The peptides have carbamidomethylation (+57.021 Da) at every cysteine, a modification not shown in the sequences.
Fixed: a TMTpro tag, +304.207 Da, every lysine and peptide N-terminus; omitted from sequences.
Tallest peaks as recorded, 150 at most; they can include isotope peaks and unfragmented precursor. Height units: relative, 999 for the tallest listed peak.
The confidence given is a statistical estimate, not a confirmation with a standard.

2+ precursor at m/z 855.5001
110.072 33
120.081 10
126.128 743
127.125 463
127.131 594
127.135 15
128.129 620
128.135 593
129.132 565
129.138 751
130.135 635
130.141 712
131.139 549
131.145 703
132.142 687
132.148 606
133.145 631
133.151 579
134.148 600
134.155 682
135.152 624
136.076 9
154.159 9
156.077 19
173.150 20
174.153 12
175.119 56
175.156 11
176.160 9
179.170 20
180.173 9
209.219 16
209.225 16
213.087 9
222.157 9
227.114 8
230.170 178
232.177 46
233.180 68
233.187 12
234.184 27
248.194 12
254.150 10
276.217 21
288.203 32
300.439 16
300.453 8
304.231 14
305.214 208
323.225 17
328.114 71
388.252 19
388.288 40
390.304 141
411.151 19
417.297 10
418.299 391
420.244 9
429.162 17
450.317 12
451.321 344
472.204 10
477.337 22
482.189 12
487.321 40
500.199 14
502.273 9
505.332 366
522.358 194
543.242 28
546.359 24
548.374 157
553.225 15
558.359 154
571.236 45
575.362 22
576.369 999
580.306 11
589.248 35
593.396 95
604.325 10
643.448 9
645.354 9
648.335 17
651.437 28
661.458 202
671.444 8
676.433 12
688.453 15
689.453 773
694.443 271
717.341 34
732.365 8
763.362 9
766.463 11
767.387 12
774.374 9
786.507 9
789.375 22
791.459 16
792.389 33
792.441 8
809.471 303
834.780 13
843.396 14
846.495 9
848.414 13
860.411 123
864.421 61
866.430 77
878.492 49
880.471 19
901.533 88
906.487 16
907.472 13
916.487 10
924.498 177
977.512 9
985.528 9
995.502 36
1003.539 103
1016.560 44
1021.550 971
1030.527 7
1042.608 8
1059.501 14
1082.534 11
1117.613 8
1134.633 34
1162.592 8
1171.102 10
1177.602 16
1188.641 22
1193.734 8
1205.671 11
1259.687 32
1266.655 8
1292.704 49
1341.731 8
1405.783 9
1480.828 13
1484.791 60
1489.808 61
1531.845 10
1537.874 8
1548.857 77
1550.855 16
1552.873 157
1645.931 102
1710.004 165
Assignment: LSAIPN[+0.9840]DTAAK - high, 99%
PTMs: deamidation on N6; Elemental formula: C63[13C]14H130N14[15N]4O24; Monoisotopic mass: 1708.9856 Da; Error: +0.0 ppm; Explained intensity: 89%; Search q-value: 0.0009; Protein's organism: Homo sapiens
Identified fragments:
126.128  tag reporter
127.125  tag reporter
127.131  tag reporter
127.135  tag reporter
128.129  tag reporter
128.135  tag reporter
129.132  tag reporter
129.138  tag reporter
130.135  tag reporter
130.141  tag reporter
131.139  tag reporter
131.145  tag reporter
132.142  tag reporter
132.148  tag reporter
133.145  tag reporter
133.151  tag reporter
134.148  tag reporter
134.155  tag reporter
135.152  tag reporter
213.087  int PN[+0.9840]
305.214  tag ion
328.114  int PN[+0.9840]D
390.304  a1
418.299  b1
429.162  int PN[+0.9840]DT
451.321  y1
477.337  a2
487.321  b2-H2O
500.199  int PN[+0.9840]DTA
502.273  y7-H2O²⁺
505.332  b2
522.358  y2
548.374  a3
558.359  b3-H2O
571.236  int PN[+0.9840]DTAA
576.369  b3
593.396  y3
661.458  a4
671.444  b4-H2O
676.433  y4-H2O
689.453  b4
694.443  y4
786.507  b5
791.459  y5-H2O
792.441  y5-NH3
809.471  y5
846.495  p-H2O²⁺
901.533  b6
906.487  y6-H2O
907.472  y6-NH3
924.498  y6
1003.539  y7-H2O
1016.560  b7
1021.550  y7
1117.613  b8
1134.633  y8
1188.641  b9
1205.671  y9
1259.687  b10
1292.704  y10
1710.004  p

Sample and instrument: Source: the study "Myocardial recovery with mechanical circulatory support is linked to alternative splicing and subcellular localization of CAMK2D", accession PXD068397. Species: Homo sapiens. The proteins were cleaved with trypsin. The instrument used was Q Exactive HF-X. Processing: isotope clusters collapsed and converted to charge 1; other peaks left as measured.